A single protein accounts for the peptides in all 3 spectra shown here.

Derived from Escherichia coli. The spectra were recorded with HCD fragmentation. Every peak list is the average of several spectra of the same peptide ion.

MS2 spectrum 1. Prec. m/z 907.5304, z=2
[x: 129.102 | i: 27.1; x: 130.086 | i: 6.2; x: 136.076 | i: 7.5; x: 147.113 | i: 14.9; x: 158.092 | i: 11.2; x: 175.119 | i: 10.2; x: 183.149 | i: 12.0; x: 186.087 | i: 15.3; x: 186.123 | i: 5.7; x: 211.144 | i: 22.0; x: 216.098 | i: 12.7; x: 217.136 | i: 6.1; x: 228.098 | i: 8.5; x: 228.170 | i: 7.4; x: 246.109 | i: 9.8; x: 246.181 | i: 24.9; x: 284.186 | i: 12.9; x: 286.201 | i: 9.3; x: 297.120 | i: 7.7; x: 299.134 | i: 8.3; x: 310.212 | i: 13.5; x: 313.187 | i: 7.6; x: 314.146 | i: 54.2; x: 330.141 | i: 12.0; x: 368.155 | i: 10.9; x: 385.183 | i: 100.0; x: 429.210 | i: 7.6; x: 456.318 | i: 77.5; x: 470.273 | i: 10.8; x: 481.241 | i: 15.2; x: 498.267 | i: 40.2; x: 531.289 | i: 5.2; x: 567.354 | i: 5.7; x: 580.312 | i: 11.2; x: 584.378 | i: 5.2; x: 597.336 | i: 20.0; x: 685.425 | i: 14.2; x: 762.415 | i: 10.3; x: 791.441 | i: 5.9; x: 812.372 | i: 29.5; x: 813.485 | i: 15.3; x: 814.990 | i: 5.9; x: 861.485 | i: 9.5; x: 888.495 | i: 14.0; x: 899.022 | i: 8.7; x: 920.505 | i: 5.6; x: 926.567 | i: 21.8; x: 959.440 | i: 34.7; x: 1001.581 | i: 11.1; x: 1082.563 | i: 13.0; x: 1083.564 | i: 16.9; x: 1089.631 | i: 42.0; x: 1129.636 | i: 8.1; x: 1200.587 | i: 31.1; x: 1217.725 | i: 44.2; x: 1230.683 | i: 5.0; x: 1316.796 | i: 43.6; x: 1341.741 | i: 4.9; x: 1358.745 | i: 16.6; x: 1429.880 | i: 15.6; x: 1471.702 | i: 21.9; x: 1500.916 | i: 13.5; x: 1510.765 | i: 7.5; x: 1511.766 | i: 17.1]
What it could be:
- NAQAIVKYLQTQPLVK [near certain]
Annotated peaks: y1-H2O+ (129.102); y1-NH3+ (130.086); imm. Y (136.076); y1+ (147.113); a2+ (158.092); int. PL-CO (183.149); b2+ (186.087); int. PL (211.144); y2-H2O+ (228.170); y2+ (246.181); b3-NH3+ (297.120); int. PLV (310.212); int. QAI (313.187); b3+ (314.146); b4-NH3+ (368.155); b4+ (385.183); y4+ (456.318); a5+ (470.273); b5-NH3+ (481.241); b5+ (498.267); y5-NH3+ (567.354); b6-NH3+ (580.312); y5+ (584.378); b6+ (597.336); y6+ (685.425); y7+ (813.485); y14++ (814.990); b8+ (888.495); p-NH3++ (899.022); y8+ (926.567); b9+ (1001.581); y9+ (1089.631); b10+ (1129.636); y10+ (1217.725); b11+ (1230.683); y11+ (1316.796); b12+ (1358.745); y12+ (1429.880); y13+ (1500.916)

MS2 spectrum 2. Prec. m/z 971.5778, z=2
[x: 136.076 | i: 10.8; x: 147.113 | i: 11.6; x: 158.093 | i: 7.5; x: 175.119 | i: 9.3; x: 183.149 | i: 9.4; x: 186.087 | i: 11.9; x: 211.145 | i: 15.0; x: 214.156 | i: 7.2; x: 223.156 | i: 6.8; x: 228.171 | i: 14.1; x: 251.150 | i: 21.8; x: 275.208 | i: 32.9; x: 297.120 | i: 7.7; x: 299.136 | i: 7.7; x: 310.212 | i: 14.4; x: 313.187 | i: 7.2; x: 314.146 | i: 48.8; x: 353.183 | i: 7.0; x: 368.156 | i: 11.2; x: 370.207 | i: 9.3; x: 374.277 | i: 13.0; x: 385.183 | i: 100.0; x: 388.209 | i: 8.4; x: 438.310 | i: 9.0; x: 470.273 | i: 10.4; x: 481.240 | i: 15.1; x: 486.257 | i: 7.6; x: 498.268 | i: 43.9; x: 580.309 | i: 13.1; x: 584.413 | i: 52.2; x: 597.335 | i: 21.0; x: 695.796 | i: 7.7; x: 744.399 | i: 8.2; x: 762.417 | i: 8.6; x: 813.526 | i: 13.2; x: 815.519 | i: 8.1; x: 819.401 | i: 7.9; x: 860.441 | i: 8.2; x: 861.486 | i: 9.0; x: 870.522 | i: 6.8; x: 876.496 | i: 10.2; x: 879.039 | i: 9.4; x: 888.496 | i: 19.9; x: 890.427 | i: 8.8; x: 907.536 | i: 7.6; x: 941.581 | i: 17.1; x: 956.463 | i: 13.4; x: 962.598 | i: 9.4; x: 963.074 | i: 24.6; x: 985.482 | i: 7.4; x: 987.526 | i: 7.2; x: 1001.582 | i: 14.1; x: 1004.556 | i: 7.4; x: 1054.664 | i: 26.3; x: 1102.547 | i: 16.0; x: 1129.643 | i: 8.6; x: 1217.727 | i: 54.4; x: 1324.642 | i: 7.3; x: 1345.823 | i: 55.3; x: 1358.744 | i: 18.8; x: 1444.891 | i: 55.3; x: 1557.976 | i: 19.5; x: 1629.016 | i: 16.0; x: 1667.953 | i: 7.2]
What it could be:
- NAQAIVKYLQTQPLVKK [near certain]
Annotated peaks: imm. Y (136.076); y1+ (147.113); a2+ (158.093); int. PL-CO (183.149); b2+ (186.087); int. PL (211.145); int. VK (228.171); y2+ (275.208); b3-NH3+ (297.120); int. PLV (310.212); int. QAI (313.187); b3+ (314.146); b4-NH3+ (368.156); y3+ (374.277); b4+ (385.183); int. PLVK (438.310); a5+ (470.273); b5-NH3+ (481.240); b5+ (498.268); b6-NH3+ (580.309); y5+ (584.413); b6+ (597.335); y7+ (813.526); y15-NH3++ (870.522); y15++ (879.039); b8+ (888.496); y8+ (941.581); p-NH3++ (963.074); b9+ (1001.582); y9+ (1054.664); b10+ (1129.643); y10+ (1217.727); y11+ (1345.823); b12+ (1358.744); y12+ (1444.891); y13+ (1557.976); y14+ (1629.016); b15+ (1667.953)

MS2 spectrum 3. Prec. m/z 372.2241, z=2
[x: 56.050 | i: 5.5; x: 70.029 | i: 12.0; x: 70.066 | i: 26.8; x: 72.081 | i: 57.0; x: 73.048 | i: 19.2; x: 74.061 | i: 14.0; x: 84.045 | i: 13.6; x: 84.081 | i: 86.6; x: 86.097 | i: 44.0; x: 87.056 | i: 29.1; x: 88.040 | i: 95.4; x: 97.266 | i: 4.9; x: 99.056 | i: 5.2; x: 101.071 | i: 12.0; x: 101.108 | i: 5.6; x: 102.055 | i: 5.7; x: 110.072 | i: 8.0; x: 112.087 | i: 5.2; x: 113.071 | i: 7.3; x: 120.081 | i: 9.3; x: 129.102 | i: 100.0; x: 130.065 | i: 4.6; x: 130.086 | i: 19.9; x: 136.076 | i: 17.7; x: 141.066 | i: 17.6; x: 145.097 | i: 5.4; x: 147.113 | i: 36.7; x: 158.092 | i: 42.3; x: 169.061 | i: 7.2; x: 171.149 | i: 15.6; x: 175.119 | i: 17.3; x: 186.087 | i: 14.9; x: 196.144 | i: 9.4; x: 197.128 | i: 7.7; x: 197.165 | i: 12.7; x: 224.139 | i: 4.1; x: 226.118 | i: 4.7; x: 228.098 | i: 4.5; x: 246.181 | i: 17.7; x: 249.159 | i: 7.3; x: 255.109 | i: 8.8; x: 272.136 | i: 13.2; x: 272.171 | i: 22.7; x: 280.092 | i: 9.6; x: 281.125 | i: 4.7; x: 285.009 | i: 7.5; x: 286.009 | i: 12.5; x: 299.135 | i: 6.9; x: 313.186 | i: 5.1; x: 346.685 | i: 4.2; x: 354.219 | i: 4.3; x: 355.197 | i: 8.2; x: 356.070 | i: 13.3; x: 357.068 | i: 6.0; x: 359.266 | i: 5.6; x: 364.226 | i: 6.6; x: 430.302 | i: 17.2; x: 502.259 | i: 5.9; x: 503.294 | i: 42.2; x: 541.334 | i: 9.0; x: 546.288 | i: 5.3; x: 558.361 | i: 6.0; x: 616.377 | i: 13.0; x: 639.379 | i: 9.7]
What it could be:
- NAQAIVK [near certain]
Annotated peaks: imm. V (72.081); imm. Q-NH3 (84.045); imm. K-NH3 (84.081); imm. L/I (86.097); a1+ (87.056); imm. Q (101.071); imm. K (101.108); y1-H2O+ (129.102); y1-NH3+ (130.086); y1+ (147.113); a2+ (158.092); b2-NH3+ (169.061); b2+ (186.087); y2+ (246.181); int. QAI (313.186); y3+ (359.266); y4+ (430.302); y5-NH3+ (541.334); y5+ (558.361)

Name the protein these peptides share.
Cystathionine gamma-synthase (metB, P00935).

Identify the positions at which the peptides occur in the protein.
NAQAIVK (258-264), NAQAIVKYLQTQPLVK (258-273), NAQAIVKYLQTQPLVKK (258-274).

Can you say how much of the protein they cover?
Residue count: 17 covered of 386 total (4%).